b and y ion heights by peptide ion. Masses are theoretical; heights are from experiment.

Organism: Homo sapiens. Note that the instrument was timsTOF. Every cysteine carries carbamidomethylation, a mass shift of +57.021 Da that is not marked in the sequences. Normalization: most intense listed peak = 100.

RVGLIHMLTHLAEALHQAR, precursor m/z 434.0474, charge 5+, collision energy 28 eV
Peak: 338.7163 / 18 b6²⁺; Peak: 374.2146 / 84 y3; Peak: 426.2823 / 49 b4; Peak: 511.2736 / 100 y4
Peak: 511.3024 / 14 b9²⁺; Peak: 624.3576 / 48 y5; Peak: 695.3947 / 8 y6; Peak: 895.4744 / 30 y8
Peak: 920.5499 / 42 b8

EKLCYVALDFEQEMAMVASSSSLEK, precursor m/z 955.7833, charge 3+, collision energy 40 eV
Peak: 371.2289 / 100 b3; Peak: 432.7178 / 80 b7²⁺; Peak: 546.7733 / 78 b9²⁺; Peak: 620.3076 / 48 b10²⁺
Peak: 684.8289 / 91 b11²⁺; Peak: 748.8582 / 66 b12²⁺; Peak: 749.3498 / 42 y14²⁺; Peak: 793.3913 / 66 b6
Peak: 813.3795 / 61 b13²⁺; Peak: 813.8711 / 52 y15²⁺; Peak: 864.4284 / 50 b7; Peak: 914.4182 / 63 b15²⁺
Peak: 977.5125 / 11 b8; Peak: 1036.9794 / 59 y19²⁺; Peak: 1038.5135 / 93 y10; Peak: 1239.6078 / 40 b10
Peak: 1368.6504 / 43 b11; Peak: 1369.6338 / 65 y13

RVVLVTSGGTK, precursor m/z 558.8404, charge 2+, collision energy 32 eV
Peak: 248.1605 / 85 y2; Peak: 362.2034 / 77 y4; Peak: 449.2354 / 87 y5; Peak: 468.3293 / 35 b4
Peak: 550.2831 / 48 y6; Peak: 567.3977 / 83 b5; Peak: 649.3516 / 35 y7; Peak: 668.4454 / 82 b6
Peak: 755.4774 / 75 b7; Peak: 762.4356 / 78 y8; Peak: 812.4988 / 85 b8; Peak: 861.5040 / 61 y9
Peak: 869.5203 / 100 b9; Peak: 960.5724 / 54 y10; Peak: 970.5680 / 93 b10

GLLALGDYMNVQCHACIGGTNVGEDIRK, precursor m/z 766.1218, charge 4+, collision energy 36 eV
Peak: 284.1969 / 81 b3; Peak: 355.2340 / 61 b4; Peak: 416.2980 / 81 y3; Peak: 468.3181 / 89 b5
Peak: 709.8564 / 100 y13²⁺; Peak: 717.3890 / 63 y6; Peak: 813.9045 / 82 y15²⁺; Peak: 816.4574 / 80 y7
Peak: 822.3871 / 50 b15²⁺; Peak: 930.5003 / 22 y8; Peak: 958.9444 / 48 b17²⁺; Peak: 1007.4833 / 88 y18²⁺
Peak: 1145.5909 / 35 y11; Peak: 1489.7428 / 35 y14

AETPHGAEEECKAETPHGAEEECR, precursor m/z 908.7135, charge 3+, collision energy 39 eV
Peak: 335.1496 / 59 y2; Peak: 494.2011 / 54 y8²⁺; Peak: 536.2463 / 53 b5; Peak: 542.7275 / 39 y9²⁺
Peak: 593.2513 / 26 y10²⁺; Peak: 664.3049 / 43 b7; Peak: 770.3226 / 59 b14²⁺; Peak: 850.3359 / 100 y7
Peak: 1094.9471 / 45 y19²⁺; Peak: 1163.4766 / 49 y20²⁺; Peak: 1185.4954 / 54 y10; Peak: 1385.5751 / 32 y12

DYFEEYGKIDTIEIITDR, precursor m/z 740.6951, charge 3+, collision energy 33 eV
Peak: 279.0975 / 76 b2; Peak: 290.1459 / 21 y2; Peak: 391.1936 / 34 y3; Peak: 426.1660 / 23 b3
Peak: 430.2478 / 19 y7²⁺; Peak: 504.2776 / 46 y4; Peak: 555.2086 / 35 b4; Peak: 617.3617 / 100 y5
Peak: 630.7746 / 61 b10²⁺; Peak: 681.2985 / 11 b11²⁺; Peak: 684.2512 / 38 b5; Peak: 687.3854 / 28 y12²⁺
Peak: 737.8405 / 4 b12²⁺; Peak: 746.4043 / 79 y6; Peak: 768.9171 / 56 y13²⁺; Peak: 802.3618 / 37 b13²⁺
Peak: 833.4384 / 50 y14²⁺; Peak: 847.3145 / 30 b6; Peak: 859.4883 / 18 y7; Peak: 897.9597 / 67 y15²⁺
Peak: 904.3359 / 15 b7; Peak: 960.5360 / 17 y8; Peak: 971.4938 / 51 y16²⁺; Peak: 1032.4309 / 11 b8
Peak: 1053.0255 / 36 y17²⁺; Peak: 1075.5630 / 46 y9; Peak: 1145.5150 / 8 b9; Peak: 1188.6471 / 21 y10
Peak: 1260.5419 / 10 b10; Peak: 1361.5896 / 17 b11; Peak: 1373.7634 / 5 y12

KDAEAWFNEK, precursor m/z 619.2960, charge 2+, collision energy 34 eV
Peak: 276.1554 / 37 y2; Peak: 315.1663 / 81 b3; Peak: 390.1983 / 40 y3; Peak: 444.2089 / 100 b4
Peak: 515.2460 / 25 b5; Peak: 537.2667 / 38 y4; Peak: 701.3253 / 41 b6; Peak: 723.3461 / 83 y5
Peak: 794.3832 / 42 y6; Peak: 848.3937 / 19 b7; Peak: 923.4258 / 84 y7; Peak: 962.4366 / 7 b8
Peak: 994.4629 / 47 y8; Peak: 1091.4792 / 27 b9; Peak: 1109.4899 / 50 y9

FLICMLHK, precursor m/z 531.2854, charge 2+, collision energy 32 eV
Peak: 261.1598 / 59 b2; Peak: 284.1717 / 47 y2; Peak: 397.2558 / 52 y3; Peak: 528.2963 / 35 y4
Peak: 534.2745 / 34 b4; Peak: 688.3269 / 100 y5; Peak: 801.4109 / 43 y6; Peak: 914.4951 / 30 y7

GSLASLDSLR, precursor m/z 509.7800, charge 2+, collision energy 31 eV
Peak: 288.2030 / 29 y2; Peak: 375.2350 / 20 y3; Peak: 490.2620 / 33 y4; Peak: 603.3461 / 19 y5
Peak: 690.3781 / 90 y6; Peak: 761.4152 / 100 y7; Peak: 874.4993 / 31 y8

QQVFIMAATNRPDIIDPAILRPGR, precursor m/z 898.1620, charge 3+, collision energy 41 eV
Peak: 257.1244 / 19 b2; Peak: 329.1932 / 45 y3; Peak: 356.1928 / 48 b3; Peak: 440.2798 / 100 y8²⁺
Peak: 503.2613 / 49 b4; Peak: 716.9172 / 7 y13²⁺; Peak: 879.5523 / 31 y8; Peak: 902.5131 / 49 y16²⁺
Peak: 938.0316 / 47 y17²⁺; Peak: 973.5502 / 44 y18²⁺; Peak: 1039.0704 / 57 y19²⁺; Peak: 1095.6124 / 29 y20²⁺
Peak: 1220.7473 / 55 y11

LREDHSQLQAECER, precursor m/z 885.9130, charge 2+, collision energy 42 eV
Peak: 464.1922 / 58 y3; Peak: 514.2620 / 100 b4; Peak: 738.3529 / 50 b6; Peak: 866.4115 / 69 b7
Peak: 1033.4731 / 67 y8; Peak: 1120.5051 / 33 y9; Peak: 1178.5913 / 76 b10; Peak: 1257.5641 / 40 y10
Peak: 1307.6339 / 41 b11; Peak: 1596.7072 / 51 b13

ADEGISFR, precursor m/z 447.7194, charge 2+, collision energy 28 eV
Peak: 316.1139 / 5 b3; Peak: 322.1874 / 20 y2; Peak: 373.1354 / 4 b4; Peak: 409.2194 / 39 y3
Peak: 522.3035 / 39 y4; Peak: 579.3250 / 100 y5; Peak: 708.3675 / 70 y6; Peak: 823.3945 / 18 y7

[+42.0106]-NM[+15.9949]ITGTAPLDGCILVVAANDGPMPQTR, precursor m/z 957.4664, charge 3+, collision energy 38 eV
Peak: 501.2780 / 98 y4; Peak: 543.7535 / 87 y10²⁺; Peak: 632.3185 / 45 y5; Peak: 729.3712 / 100 y6
Peak: 786.3927 / 61 y7; Peak: 901.4196 / 45 y8; Peak: 957.4641 / 72 y18²⁺; Peak: 1015.4626 / 46 y9
Peak: 1086.4996 / 49 y10; Peak: 1157.5367 / 56 y11; Peak: 1256.6052 / 62 y12; Peak: 1357.6692 / 8 y26²⁺